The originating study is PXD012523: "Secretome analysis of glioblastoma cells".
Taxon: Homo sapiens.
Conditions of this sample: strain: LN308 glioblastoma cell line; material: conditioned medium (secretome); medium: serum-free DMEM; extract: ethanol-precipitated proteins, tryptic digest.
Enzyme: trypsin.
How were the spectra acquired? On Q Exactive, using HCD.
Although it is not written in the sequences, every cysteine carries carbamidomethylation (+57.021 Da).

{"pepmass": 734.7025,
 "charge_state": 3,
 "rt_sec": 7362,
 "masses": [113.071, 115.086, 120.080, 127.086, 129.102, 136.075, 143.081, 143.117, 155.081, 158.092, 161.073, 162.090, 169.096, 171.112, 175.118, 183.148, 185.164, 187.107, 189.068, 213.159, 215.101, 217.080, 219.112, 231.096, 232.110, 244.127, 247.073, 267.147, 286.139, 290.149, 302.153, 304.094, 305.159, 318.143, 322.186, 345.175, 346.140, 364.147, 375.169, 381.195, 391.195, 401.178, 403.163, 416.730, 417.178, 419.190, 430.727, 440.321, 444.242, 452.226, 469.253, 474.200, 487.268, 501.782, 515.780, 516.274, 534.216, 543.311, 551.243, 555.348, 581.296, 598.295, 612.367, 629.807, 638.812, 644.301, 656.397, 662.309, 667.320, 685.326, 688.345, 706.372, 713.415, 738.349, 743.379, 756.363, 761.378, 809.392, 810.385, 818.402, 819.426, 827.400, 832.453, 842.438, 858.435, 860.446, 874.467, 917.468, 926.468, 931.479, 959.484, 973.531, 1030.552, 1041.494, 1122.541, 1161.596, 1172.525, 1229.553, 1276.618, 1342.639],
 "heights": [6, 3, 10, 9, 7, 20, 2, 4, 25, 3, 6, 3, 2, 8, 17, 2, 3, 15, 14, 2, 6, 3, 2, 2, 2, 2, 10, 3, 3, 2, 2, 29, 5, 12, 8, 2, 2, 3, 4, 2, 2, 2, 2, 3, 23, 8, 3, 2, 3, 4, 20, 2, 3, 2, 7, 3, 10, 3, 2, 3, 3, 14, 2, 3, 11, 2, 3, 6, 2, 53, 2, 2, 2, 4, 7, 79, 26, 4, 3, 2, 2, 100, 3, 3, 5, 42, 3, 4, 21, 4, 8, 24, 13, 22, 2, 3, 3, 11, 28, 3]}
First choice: [Delta:H(2)C(2)]-AGYTDKVVIGMDVAASEFFR
Probability: 80%
Neutral mass: 2201.086 Da
Explained peaks: {"115.086": "internal AA-CO", "120.080": "immonium F", "127.086": "a2+", "136.075": "immonium Y", "143.081": "internal AA", "143.117": "internal IG-CO", "155.081": "b2+", "158.092": "y1-NH3+", "161.073": "internal GM-CO", "171.112": "internal IG", "175.118": "y1+", "185.164": "internal VI-CO", "187.107": "internal DV-CO", "189.068": "internal GM", "213.159": "internal VI", "215.101": "internal DV", "217.080": "internal TD", "244.127": "internal DK", "247.073": "internal MD", "286.139": "internal DVA", "290.149": "a3+", "302.153": "internal IGM", "304.094": "internal GMD", "305.159": "y2-NH3+", "318.143": "b3+", "322.186": "y2+", "345.175": "internal TDK", "346.140": "internal MDV", "364.147": "internal SEF", "381.195": "b7++", "391.195": "a4+", "401.178": "b4-H2O+", "403.163": "internal GMDV", "417.178": "internal IGMD", "419.190": "b4+", "430.727": "b8++", "440.321": "internal KVVI", "444.242": "internal TDKV", "452.226": "y3-NH3+", "469.253": "y3+", "487.268": "b9++", "515.780": "b10++", "534.216": "b5+", "581.296": "b11++", "598.295": "y4+", "629.807": "b12-H2O++", "638.812": "b12++", "644.301": "b6-H2O+", "662.309": "b6+", "667.320": "y5-H2O+", "685.326": "y5+", "688.345": "b13++", "738.349": "y6-H2O+", "756.363": "y6+", "761.378": "b7+", "809.392": "y7-H2O+", "827.400": "y7+", "832.453": "a8+", "842.438": "b8-H2O+", "860.446": "b8+", "926.468": "y8+", "973.531": "b9+", "1030.552": "b10+", "1041.494": "y9+", "1161.596": "b11+", "1172.525": "y10+", "1229.553": "y11+", "1276.618": "b12+", "1342.639": "y12+"}